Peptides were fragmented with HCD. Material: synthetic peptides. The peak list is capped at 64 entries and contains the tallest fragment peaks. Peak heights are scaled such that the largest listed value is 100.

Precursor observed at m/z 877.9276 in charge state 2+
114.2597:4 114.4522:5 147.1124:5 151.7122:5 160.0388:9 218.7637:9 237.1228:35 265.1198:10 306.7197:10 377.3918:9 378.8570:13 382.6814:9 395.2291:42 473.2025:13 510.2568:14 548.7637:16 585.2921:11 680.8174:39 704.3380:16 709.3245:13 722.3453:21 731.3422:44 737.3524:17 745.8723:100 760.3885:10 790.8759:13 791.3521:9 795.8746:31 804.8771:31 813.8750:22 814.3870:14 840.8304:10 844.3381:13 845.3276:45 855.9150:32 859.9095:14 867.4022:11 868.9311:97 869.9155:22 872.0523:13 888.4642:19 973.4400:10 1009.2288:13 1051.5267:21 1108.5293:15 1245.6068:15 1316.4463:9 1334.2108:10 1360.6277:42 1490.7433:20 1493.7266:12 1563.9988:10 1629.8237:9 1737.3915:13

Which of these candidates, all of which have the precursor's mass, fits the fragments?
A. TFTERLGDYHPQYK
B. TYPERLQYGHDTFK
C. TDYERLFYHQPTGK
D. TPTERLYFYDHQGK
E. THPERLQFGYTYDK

Answer: B (TYPERLQYGHDTFK).

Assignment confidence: very high
Annotated peaks:
147.11 y1
395.23 y3
510.26 y4
704.34 y6
867.40 y7
1490.74 y12
745.87 y12^2
265.12 b2
888.46 b7
1051.53 b8
1108.53 b9
1245.61 b10
1360.63 b11
680.82 b11^2
731.34 b12^2
804.88 b13^2
737.35 y12-NH3^2
473.20 b4-H2O
722.35 b12-H2O^2
795.87 b13-H2O^2
237.12 a2
868.93 p-H2O^2